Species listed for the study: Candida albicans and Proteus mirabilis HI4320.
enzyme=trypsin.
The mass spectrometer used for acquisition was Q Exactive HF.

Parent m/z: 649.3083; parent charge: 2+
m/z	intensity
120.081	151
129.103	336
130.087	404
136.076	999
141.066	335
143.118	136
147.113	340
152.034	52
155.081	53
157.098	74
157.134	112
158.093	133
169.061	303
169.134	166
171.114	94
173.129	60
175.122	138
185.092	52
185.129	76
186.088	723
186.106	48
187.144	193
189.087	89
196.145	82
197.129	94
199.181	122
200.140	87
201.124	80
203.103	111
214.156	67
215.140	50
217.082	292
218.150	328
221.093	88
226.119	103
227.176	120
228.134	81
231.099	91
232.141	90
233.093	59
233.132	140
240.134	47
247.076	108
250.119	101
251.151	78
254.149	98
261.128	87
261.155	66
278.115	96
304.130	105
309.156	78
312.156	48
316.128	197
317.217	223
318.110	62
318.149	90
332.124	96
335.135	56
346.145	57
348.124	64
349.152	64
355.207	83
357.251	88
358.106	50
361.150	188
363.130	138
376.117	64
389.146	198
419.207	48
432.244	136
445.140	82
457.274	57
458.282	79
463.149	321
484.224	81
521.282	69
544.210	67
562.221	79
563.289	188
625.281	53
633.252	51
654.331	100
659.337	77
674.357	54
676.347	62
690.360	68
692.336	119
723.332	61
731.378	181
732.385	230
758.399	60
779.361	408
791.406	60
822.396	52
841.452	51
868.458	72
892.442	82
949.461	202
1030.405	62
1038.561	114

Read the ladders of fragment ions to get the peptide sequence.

Charge 2+ and m/z 649.3083 put the neutral mass of the precursor at 1296.602 Da.

y ions in order from the C-terminus, measured from water plus a proton (19.018):
y1 147.113: +128.095 = K
y2 218.150: +71.037 = A
y3 317.217: +99.067 = V
y4 432.244: +115.027 = D
y5 563.289: +131.045 = M
y6 692.336: +129.047 = E
y7 779.361: +87.025 = S
y8 892.442: +113.081 = L/I
y9 949.461: +57.019 = G
Gap from the last y ion to MH+: 348.15 = a stretch of undetermined residues

The b ladder begins at 1.007 (a proton) and is read from the N-terminus:
b2 186.088: +185.081 = a gap, perhaps A + N, or G + Q
b3 349.152: +163.064 = Y

What the steps support is [185.081]YGLSEMDVAK; they leave the rest open. Read L as L or I.

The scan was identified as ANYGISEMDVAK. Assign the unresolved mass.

AN weighs 185.080, for the gap of 185.081.
Calculated mass 1296.602 Da; observed 1296.602 Da.

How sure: 0.99
Ions assigned: y_1-H2O = 129.103; y_1-NH3 = 130.087; imm. Y = 136.076; y_1 = 147.113; a_2 = 158.093; b_2-NH3 = 169.061; b_2 = 186.088; y_2-H2O = 200.140; y_2-NH3 = 201.124; y_2 = 218.150; y_3 = 317.217; b_3-NH3 = 332.124; NYG internal = 335.135; MDV internal = 346.145; SEM internal = 348.124; b_3 = 349.152; EMD-H2O internal = 358.106; EMD internal = 376.117; b_4-NH3 = 389.146; y_4 = 432.244; SEMD internal = 463.149; y_5 = 563.289; y_6 = 692.336; y_7 = 779.361; y_8 = 892.442; y_9 = 949.461